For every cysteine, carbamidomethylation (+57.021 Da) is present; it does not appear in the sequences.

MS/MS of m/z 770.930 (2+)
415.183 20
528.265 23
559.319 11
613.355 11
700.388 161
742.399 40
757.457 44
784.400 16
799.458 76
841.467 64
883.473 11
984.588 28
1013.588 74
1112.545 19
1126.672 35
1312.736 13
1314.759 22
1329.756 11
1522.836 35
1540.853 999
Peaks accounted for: b4 = 415.183; b5 = 528.265; y6 = 700.388; b6 = 742.399; y7 = 799.458; b7 = 841.467; y8 = 1013.588; y9 = 1126.672; y11 = 1312.736; precursor = 1540.853
Shortlist: {"VEGEIK[hydroxyisobutyryl]VPEVDIK": "40%", "another sequence or form": "60%"}

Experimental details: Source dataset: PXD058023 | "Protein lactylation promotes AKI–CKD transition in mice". Taxonomy: Mus musculus. Conditions of this sample: material: kidney. The digesting enzyme was trypsin. Recorded on timsTOF Pro. Fragment peaks have been charge-reduced to 1+ wherever their charge could be determined.